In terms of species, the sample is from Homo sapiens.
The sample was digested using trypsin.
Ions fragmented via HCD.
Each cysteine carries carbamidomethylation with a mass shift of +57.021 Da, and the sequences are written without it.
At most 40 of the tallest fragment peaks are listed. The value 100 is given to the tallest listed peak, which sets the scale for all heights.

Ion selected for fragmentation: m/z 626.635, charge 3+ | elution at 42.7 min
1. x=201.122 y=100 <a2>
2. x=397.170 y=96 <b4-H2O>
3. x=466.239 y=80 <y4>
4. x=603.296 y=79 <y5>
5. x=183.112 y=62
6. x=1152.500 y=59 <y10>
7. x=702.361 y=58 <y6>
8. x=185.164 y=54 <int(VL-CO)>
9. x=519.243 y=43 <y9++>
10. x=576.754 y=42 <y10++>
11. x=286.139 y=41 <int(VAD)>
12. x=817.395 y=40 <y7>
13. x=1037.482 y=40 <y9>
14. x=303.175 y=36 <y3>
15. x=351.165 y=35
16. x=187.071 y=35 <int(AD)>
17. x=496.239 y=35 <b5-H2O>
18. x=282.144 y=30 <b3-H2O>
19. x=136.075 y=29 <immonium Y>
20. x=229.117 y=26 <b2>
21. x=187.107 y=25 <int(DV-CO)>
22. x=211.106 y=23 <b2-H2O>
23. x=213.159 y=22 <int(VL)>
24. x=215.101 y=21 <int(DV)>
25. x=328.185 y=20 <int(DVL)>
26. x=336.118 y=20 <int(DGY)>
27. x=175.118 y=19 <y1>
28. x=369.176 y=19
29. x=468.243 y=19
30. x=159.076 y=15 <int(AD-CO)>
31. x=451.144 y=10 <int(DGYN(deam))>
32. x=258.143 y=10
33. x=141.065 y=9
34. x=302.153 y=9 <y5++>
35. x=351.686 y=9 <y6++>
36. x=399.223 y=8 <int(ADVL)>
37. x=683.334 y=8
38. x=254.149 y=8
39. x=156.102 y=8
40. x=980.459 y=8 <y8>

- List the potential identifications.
  EVADVLVDGYN(deam)VHYGAR (99%)

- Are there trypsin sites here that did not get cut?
  It has none.